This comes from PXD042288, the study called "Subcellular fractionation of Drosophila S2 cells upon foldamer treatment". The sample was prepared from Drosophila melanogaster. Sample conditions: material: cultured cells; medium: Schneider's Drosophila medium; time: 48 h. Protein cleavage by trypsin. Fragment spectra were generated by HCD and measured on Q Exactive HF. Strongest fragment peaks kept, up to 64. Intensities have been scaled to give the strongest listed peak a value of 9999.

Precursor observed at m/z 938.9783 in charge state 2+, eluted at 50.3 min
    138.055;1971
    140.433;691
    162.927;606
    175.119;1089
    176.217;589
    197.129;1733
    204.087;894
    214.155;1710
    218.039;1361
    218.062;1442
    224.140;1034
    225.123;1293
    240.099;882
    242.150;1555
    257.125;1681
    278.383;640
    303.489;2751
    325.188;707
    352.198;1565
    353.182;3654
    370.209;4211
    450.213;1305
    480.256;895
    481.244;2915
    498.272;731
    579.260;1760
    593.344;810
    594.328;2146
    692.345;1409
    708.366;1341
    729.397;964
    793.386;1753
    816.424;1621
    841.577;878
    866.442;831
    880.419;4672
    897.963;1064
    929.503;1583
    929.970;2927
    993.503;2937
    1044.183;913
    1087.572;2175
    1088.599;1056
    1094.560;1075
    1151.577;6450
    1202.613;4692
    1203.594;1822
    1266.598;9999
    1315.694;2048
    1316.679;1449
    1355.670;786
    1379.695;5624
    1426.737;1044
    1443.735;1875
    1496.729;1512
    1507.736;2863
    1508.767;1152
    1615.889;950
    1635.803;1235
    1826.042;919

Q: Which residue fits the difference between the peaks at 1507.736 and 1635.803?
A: With a residue mass of 128.059, glutamine (Q) matches the gap of 128.067.

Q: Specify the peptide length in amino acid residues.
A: It contains 16 residues.

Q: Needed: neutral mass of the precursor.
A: Multiplying (m/z − 1.00728) by 2 gives a neutral mass of 1875.942 Da.

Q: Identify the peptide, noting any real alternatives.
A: QLQQIDGTLSTIEM(ox)QR, 99%

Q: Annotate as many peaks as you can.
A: [(1266.598, "y11"), (1151.577, "y10"), (1379.695, "y12"), (880.419, "y7"), (370.209, "b3"), (353.182, "b3-NH3"), (993.503, "y8"), (929.970, "p-H2O²⁺"), (481.244, "b4-NH3"), (1507.736, "y13"), (1087.572, "y10-CH4SO"), (594.328, "b5-NH3"), (1315.694, "y12-CH4SO"), (579.260, "y4"), (793.386, "y6"), (214.155, "a2"), (257.125, "int(QQ)"), (816.424, "y7-CH4SO"), (929.503, "y8-CH4SO"), (352.198, "b3-H2O"), (242.150, "b2"), (692.345, "y5"), (708.366, "b6-H2O"), (450.213, "y3"), (225.123, "b2-NH3"), (1635.803, "y14"), (175.119, "y1"), (1094.560, "y9"), (224.140, "b2-H2O"), (480.256, "b4-H2O"), (866.442, "b8-H2O"), (593.344, "b5-H2O"), (498.272, "b4")]